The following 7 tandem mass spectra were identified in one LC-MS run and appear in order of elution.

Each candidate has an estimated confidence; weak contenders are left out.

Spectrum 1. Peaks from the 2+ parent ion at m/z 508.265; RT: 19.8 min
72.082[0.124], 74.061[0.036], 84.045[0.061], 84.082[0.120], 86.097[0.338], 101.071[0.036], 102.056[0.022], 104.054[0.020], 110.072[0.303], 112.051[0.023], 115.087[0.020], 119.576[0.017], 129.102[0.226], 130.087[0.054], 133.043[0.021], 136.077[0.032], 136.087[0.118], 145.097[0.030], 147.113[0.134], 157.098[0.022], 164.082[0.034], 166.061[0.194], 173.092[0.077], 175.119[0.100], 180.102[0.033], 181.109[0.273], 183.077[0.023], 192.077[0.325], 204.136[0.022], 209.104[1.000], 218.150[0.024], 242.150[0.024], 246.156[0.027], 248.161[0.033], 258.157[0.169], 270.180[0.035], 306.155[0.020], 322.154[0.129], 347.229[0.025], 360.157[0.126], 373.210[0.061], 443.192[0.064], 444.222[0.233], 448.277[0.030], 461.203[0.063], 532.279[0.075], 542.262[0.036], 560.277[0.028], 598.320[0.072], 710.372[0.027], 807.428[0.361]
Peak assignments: imm V at 72.08, imm T at 74.06, imm K-NH3 at 84.08, imm H at 110.07, y1-H2O at 129.10, y1-NH3 at 130.09, y1 at 147.11, a2 at 181.11, b2 at 209.10, y2 at 248.16, b3 at 306.16, y3 at 347.23, int. PFD at 360.16, y4 at 448.28, int. PFDT at 461.20, y6 at 710.37, y7 at 807.43
What it could be:
#1 AHPFDTVTK | secure, 99%
Formula: C46H70N12O14
Protein: Penicillin amidase, Cysteine peptidase, MEROPS family C59 (Pden_0911, A1B0H8)
Location: 143-151
Protein's organism: Paracoccus denitrificans

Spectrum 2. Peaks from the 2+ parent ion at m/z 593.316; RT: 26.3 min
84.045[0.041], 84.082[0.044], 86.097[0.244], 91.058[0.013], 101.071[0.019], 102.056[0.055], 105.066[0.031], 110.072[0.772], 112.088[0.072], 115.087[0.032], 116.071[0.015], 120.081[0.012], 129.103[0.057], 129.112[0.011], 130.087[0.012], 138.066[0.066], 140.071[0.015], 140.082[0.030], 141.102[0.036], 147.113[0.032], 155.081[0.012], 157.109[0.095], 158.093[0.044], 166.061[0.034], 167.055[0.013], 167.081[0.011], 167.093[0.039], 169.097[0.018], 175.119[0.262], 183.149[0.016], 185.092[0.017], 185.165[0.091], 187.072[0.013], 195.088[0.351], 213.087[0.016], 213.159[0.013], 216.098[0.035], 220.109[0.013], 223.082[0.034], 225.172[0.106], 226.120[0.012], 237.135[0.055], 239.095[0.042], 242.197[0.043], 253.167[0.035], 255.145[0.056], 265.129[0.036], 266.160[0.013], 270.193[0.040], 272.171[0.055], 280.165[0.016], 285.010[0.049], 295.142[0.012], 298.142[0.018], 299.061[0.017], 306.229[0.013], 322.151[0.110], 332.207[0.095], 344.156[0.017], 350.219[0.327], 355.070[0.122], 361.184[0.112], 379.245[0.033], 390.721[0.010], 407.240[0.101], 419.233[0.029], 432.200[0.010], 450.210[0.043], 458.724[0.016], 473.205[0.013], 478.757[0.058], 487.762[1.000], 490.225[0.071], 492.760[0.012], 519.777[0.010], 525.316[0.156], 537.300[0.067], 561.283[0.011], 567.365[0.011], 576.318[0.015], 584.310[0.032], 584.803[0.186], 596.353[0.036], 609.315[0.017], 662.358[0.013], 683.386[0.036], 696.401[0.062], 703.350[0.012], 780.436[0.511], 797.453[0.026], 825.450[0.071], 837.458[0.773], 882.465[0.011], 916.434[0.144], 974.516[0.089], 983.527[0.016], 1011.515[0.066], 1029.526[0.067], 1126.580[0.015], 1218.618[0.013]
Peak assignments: imm E-H2O at 84.05, imm L/I at 86.10, imm E at 102.06, imm R-NH3 at 112.09, a1 at 129.11, y1-H2O at 157.11, y1-NH3 at 158.09, y1 at 175.12, a2 at 242.20, b2-NH3 at 253.17, b2 at 270.19, y3-NH3 at 344.16, b3-NH3 at 350.22, y3 at 361.18, y8-NH3²⁺ at 450.21, y8²⁺ at 458.72, y4-NH3 at 473.21, y4 at 490.23, b5 at 567.37, parent-H2O²⁺ at 584.31, parent-NH3²⁺ at 584.80, b6 at 696.40, a7 at 797.45, b7 at 825.45, b8 at 882.47, y8 at 916.43, b9 at 1011.52, y9 at 1029.53
What it could be:
#1 RLPSIEEGER | secure, 99%
Formula: C49H84N16O18
Protein: DNA topoisomerase 1 (topA, A1AZS7)
Location: 430-439
Protein's organism: Paracoccus denitrificans
Probable co-eluting peptide: LVHGPSAPGVPR/2 at m/z 593.84, with b2 at 213.16, y2 at 272.17, b4 at 407.24, y5 at 525.32, y6 at 596.35, y7 at 683.39, y8 at 780.44, y9 at 837.46, y10 at 974.52

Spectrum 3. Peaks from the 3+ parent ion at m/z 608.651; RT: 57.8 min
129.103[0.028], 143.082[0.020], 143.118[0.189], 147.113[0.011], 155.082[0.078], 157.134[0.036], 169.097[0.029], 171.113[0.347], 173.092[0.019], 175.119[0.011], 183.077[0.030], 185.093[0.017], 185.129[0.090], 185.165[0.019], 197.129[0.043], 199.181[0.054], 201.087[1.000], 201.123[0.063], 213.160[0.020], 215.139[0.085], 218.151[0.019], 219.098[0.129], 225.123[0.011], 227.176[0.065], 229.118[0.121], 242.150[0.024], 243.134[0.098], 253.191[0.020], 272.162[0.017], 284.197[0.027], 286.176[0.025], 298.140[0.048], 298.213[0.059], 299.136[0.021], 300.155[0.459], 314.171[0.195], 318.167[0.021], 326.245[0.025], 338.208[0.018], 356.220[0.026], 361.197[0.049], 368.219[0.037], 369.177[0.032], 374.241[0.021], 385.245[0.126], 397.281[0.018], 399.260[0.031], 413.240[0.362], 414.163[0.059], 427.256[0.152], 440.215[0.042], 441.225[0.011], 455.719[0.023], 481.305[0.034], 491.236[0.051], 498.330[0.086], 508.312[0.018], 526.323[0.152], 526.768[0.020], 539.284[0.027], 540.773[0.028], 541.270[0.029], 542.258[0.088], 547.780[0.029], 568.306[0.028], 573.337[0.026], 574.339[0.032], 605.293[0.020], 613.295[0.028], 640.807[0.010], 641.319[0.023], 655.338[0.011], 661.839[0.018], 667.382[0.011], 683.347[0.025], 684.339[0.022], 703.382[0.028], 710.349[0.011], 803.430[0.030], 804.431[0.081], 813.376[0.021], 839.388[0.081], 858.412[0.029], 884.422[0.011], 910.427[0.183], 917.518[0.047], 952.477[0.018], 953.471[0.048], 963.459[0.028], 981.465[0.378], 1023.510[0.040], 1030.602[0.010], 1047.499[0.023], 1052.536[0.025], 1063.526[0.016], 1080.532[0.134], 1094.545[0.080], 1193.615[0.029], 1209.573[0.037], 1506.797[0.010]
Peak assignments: int. AA at 143.08, a2 at 143.12, int. PA at 169.10, b2 at 171.11, int. PS at 185.09, int. IL-CO at 199.18, y2-H2O at 201.09, int. VE-CO at 201.12, int. EI-CO at 215.14, y2 at 219.10, int. EI-H2O at 225.12, int. IL at 227.18, int. VE at 229.12, int. AAV at 242.15, int. EI at 243.13, a3 at 272.16, int. PAE at 298.14, int. PSN at 299.14, b3 at 300.16, int. AEI at 314.17, y3 at 318.17, int. EIL-H2O at 338.21, int. EIL at 356.22, int. PAEA at 369.18, a4 at 385.25, b4 at 413.24, int. PSND at 414.16, int. AEIL at 427.26, int. PAEAA at 440.22, a5 at 498.33, b5-H2O at 508.31, b5 at 526.32, int. PAEAAV at 539.28, int. PSNDK at 542.26, y13-H2O²⁺ at 640.81, b16²⁺ at 803.43
What it could be:
#1 VAEILPSNDKPAEAAVEA | probable, 90%
Formula: C79H130N20O29
Protein: Small ribosomal subunit protein uS5 (rpsE, A1B044)
Location: 171-188
Protein's organism: Paracoccus denitrificans

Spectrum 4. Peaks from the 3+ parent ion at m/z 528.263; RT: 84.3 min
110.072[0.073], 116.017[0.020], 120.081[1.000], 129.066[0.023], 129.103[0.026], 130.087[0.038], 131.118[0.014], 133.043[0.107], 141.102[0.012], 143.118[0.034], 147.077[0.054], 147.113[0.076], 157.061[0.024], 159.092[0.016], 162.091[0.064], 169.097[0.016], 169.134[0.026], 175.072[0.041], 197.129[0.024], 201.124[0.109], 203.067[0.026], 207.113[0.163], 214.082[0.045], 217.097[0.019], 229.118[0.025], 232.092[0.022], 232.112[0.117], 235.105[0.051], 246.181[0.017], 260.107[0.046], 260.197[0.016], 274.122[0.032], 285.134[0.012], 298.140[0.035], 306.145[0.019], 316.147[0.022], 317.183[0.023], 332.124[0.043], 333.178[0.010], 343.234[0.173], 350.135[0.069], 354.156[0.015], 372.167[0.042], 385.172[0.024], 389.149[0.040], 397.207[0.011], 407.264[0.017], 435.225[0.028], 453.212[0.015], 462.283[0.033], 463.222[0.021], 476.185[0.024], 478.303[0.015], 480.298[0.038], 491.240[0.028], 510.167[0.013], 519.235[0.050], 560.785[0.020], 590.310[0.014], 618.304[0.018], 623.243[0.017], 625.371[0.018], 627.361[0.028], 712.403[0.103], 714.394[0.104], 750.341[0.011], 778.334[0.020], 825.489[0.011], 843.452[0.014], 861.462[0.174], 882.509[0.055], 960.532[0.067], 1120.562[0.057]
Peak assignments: imm H at 110.07, imm F at 120.08, y1-H2O at 129.10, y1-NH3 at 130.09, imm C(cam) at 133.04, y1 at 147.11, int. PV-CO at 169.13, int. PV at 197.13, int. DI-CO at 201.12, int. SD at 203.07, a2 at 207.11, b2-H2O at 217.10, int. DI at 229.12, int. C(+57.02)V-CO at 232.11, b2 at 235.11, y2 at 246.18, int. C(+57.02)V at 260.11, int. IC(+57.02) at 274.12, int. FH at 285.13, b3-H2O at 332.12, y3 at 343.23, b3 at 350.14, int. SFH-H2O at 354.16, int. SFH at 372.17, int. DIC(+57.02) at 389.15, a4 at 435.23, y4-H2O at 462.28, b4 at 463.22, y4 at 480.30, int. FSFH at 519.24, y9²⁺ at 560.79, y5 at 627.36, y6 at 714.39, y7-H2O at 843.45, y7 at 861.46, y8 at 960.53, y9 at 1120.56
What it could be:
#1 FSDIC(+57.02)VFSFHPVK | secure, 99%
Formula: C75H107N17O19S
Protein: DegT/DnrJ/EryC1/StrS aminotransferase (Pden_3557, A1B7Y3)
Location: 176-188
Protein's organism: Paracoccus denitrificans
Probable co-eluting peptide: SSGISFAFIK/2 at m/z 528.79, with b2 at 175.07, b3 at 232.09, y2 at 260.20, y3 at 407.26, y4 at 478.30, y5 at 625.37, y6 at 712.40, y7 at 825.49, y8 at 882.51

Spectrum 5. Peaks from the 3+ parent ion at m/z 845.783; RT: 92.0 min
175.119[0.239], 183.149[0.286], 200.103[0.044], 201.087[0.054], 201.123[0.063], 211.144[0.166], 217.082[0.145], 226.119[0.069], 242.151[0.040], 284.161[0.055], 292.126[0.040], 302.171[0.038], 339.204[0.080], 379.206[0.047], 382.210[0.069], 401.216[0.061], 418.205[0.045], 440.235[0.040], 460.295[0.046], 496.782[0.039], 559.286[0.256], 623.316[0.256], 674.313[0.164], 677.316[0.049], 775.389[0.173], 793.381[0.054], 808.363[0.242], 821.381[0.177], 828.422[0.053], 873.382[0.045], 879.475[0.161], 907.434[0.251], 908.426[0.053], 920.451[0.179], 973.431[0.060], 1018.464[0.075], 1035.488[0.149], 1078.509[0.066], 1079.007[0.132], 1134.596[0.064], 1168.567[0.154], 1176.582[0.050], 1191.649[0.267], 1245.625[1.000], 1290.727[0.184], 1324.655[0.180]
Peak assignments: y1 at 175.12, int. PL-CO at 183.15, int. AAG at 200.10, int. PL at 211.14, int. QI at 242.15, int. PLQ at 339.20, y3 at 379.21, b8²⁺ at 440.24, b4 at 460.30, b9²⁺ at 496.78, y11²⁺ at 623.32, y7 at 808.36, b8 at 879.48, y8 at 907.43, y9-NH3 at 1018.46, y9 at 1035.49, b12 at 1191.65, y11 at 1245.63, b13 at 1290.73
What it could be:
#1 KFLAAGYQIAAGVPLQVNEGEGFR | probable, 90%
Formula: C116H179N31O33
Protein: Aminotransferase, class V (Pden_1395, A1B1V2)
Location: 322-345
Protein's organism: Paracoccus denitrificans
Probable co-eluting peptide: AAPQGVEFVFLDNER/2 at m/z 846.42, with y3 at 418.21, y6 at 793.38, y9 at 1168.57, y11 at 1324.66

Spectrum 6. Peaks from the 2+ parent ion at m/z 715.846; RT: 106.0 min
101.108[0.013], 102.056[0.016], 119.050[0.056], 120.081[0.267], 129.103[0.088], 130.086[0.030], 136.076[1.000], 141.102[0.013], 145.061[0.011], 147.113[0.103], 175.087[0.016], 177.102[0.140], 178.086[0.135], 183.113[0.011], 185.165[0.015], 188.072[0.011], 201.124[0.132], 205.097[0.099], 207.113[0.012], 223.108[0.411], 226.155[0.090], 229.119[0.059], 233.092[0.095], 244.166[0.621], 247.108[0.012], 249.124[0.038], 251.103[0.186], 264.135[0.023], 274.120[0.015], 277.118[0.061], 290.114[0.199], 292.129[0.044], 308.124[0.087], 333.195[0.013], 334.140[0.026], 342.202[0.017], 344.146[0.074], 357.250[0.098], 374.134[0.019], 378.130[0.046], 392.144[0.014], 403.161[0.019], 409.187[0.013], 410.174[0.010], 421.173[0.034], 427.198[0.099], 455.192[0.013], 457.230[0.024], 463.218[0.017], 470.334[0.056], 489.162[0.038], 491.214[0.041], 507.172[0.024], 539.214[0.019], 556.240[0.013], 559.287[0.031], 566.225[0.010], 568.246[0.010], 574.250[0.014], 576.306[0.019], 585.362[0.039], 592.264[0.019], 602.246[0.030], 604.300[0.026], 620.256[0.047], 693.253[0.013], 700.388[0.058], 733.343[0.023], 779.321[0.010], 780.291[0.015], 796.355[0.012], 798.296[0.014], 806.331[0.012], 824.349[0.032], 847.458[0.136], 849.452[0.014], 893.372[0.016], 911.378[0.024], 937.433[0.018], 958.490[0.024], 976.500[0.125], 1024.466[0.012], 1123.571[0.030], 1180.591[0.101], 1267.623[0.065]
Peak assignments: imm K at 101.11, imm E at 102.06, imm F at 120.08, y1-H2O at 129.10, y1-NH3 at 130.09, imm Y at 136.08, int. SG at 145.06, y1 at 147.11, int. GF-CO at 177.10, int. DL-CO at 201.12, int. GF at 205.10, a2 at 223.11, y2-H2O at 226.16, int. DL at 229.12, b2-H2O at 233.09, y2 at 244.17, int. FE-CO at 249.12, b2 at 251.10, int. SGF-H2O at 274.12, int. FE at 277.12, b3-H2O at 290.11, int. SGF at 292.13, b3 at 308.12, int. GFE at 334.14, int. DLL at 342.20, int. DDL at 344.15, y3 at 357.25, int. EFD-H2O at 374.13, int. FDD at 378.13, int. EFD at 392.14, int. SGFE at 421.17, a4 at 427.20, b4 at 455.19, int. DDLL at 457.23, y4 at 470.33, int. FDDL at 491.21, int. EFDD at 507.17, int. FEFD at 539.21, b5-H2O at 566.23, y5 at 585.36, y6 at 700.39, y7 at 847.46, y8-H2O at 958.49, y8 at 976.50, y9 at 1123.57, y10 at 1180.59, y11 at 1267.62
What it could be:
#1 YSGFEFDDLLPK | secure, 99%
Formula: C68H95N13O21
Protein: Aconitase (Pden_4567, A1BAT6)
Location: 812-823
Protein's organism: Paracoccus denitrificans

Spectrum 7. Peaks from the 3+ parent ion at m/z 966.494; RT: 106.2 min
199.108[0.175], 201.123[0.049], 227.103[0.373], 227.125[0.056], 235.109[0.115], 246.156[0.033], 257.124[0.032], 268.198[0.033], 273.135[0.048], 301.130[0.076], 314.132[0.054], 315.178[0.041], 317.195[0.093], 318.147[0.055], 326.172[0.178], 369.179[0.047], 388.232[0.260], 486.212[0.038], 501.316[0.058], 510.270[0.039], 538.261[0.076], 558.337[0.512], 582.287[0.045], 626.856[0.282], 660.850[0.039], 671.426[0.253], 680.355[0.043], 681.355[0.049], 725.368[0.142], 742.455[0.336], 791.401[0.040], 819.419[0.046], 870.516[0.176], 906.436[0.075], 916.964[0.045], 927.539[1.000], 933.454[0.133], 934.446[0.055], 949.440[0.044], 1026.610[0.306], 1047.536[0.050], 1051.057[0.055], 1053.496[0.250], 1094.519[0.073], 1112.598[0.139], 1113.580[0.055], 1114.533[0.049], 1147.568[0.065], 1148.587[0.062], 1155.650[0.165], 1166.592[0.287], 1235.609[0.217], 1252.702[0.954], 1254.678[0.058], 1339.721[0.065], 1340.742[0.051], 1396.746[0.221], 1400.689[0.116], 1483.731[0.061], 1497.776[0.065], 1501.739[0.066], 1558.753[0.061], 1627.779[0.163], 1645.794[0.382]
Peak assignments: int. PE-CO at 199.11, int. LS at 201.12, int. PE at 227.10, int. SF at 235.11, y2 at 246.16, int. GQA at 257.12, y3 at 317.20, int. PEV at 326.17, int. PGVD at 369.18, y4 at 388.23, y5 at 501.32, a5 at 510.27, b5 at 538.26, y6 at 558.34, int. PEVGQA at 582.29, y13²⁺ at 626.86, y7 at 671.43, y8 at 742.46, b8 at 791.40, y9 at 870.52, b9 at 906.44, y10 at 927.54, y11 at 1026.61, b10 at 1053.50, b11-H2O at 1148.59, y12 at 1155.65, b11 at 1166.59, b12-H2O at 1235.61, y13 at 1252.70, y14 at 1339.72, y15 at 1396.75, b13 at 1400.69, b14-H2O at 1483.73, b14 at 1501.74, b15 at 1558.75, b16-H2O at 1627.78, b16 at 1645.79
What it could be:
#1 ALSEHPGVDFISFTGSPEVGQAIGIAAAR | secure, 99%
Formula: C129H201N35O41
Protein: Aldehyde dehydrogenase (Pden_1254, A1B1G5)
Location: 218-246
Protein's organism: Paracoccus denitrificans

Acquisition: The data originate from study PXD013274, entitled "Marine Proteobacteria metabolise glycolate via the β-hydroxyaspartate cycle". Species of origin: Paracoccus denitrificans PD1222. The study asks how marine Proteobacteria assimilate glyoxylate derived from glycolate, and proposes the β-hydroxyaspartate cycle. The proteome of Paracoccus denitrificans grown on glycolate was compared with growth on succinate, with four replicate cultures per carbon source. The sample: strain: PD1222; material: cells; time: mid-exponential phase; extract: SDS lysate, tryptic peptides (SP3). Proteins were subjected to digestion with trypsin. Acquisition instrument: Q Exactive.